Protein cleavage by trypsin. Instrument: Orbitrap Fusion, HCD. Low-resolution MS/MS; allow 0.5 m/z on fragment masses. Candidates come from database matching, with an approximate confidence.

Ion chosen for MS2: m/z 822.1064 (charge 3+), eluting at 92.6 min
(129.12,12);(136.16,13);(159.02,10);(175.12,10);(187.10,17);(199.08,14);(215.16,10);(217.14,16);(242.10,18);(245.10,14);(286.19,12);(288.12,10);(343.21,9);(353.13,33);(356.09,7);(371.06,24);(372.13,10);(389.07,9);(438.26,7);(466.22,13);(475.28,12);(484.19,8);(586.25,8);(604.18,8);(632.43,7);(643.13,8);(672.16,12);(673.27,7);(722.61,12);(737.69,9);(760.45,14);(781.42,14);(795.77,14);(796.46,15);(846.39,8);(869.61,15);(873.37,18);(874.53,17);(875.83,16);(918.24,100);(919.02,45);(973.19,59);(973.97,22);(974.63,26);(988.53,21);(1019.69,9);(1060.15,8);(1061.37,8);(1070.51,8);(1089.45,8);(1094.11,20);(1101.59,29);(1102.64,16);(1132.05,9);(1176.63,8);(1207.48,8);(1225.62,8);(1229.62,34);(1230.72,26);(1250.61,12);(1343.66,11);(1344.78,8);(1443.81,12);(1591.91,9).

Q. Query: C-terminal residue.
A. Arginine, i.e. R.

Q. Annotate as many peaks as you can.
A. 175.12 -> y1, 632.43 -> y5, 760.45 -> y6, 873.37 -> y7, 988.53 -> y8, 1101.59 -> y9, 1229.62 -> y10, 672.16 -> y11++, 1443.81 -> y12, 722.61 -> y12++, 869.61 -> y14++, 918.24 -> y15++, 217.14 -> b2, 389.07 -> b4, 1591.91 -> b14, 973.19 -> y16-H2O++, 199.08 -> b2-H2O, 371.06 -> b4-H2O, 484.19 -> b5-H2O, 846.39 -> a8, 288.12 -> y2 or b3, 1102.64 -> y9 isotope, 1230.72 -> y10 isotope

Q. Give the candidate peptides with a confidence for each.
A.
- ESATLQPFFTLQLDIQSEKIR: confident, 99%

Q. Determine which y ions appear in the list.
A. y1, y5, y6, y7, y8, y9, y10, y11, y12, y14 and y15.